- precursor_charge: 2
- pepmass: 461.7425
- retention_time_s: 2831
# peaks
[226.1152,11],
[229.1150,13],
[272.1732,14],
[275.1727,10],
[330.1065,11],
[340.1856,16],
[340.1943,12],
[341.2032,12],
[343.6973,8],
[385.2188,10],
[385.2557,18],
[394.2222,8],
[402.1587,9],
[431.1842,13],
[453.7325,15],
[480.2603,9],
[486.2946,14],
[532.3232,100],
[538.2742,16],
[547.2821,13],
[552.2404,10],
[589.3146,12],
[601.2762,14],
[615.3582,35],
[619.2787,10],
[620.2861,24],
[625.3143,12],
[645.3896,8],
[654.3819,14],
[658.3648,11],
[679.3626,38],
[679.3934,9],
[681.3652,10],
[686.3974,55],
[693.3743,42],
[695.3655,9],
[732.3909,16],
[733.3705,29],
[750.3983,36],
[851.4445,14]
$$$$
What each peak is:
ion	m/z
y2 +PR	272.1732
y3 +I	385.2557
y4 +F	532.3232
y5 +M[Oxidation]	679.3626
y5^2	340.1856
y6 +A	750.3983
y7 +T	851.4445
y5-64	615.3582
y6-64	686.3974
y6-17	733.3705
b3-18	226.1152
Candidate: ATAM[Oxidation]FIPR - firm
Modified residues: oxidation on M4 | Monoisotopic mass: 921.4742 Da | Matched intensity: 50% | Protein match: UDP-N-acetylglucosamine--dolichyl-phosphate N-acetylglucosaminephosphotransferase (gpt2, P42881) | Protein's organism: Schizosaccharomyces pombe | Precursor neutral mass: 921.470 Da | Stretches of unproven order: P7-R8

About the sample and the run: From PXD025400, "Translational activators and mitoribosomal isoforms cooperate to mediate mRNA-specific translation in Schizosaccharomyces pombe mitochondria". The sample was prepared from Schizosaccharomyces pombe 927. The sample: material: mitochondria; extract: anti-cMyc immunoprecipitate. Peptides were generated by digestion with trypsin. Spectrometer: timsTOF Pro.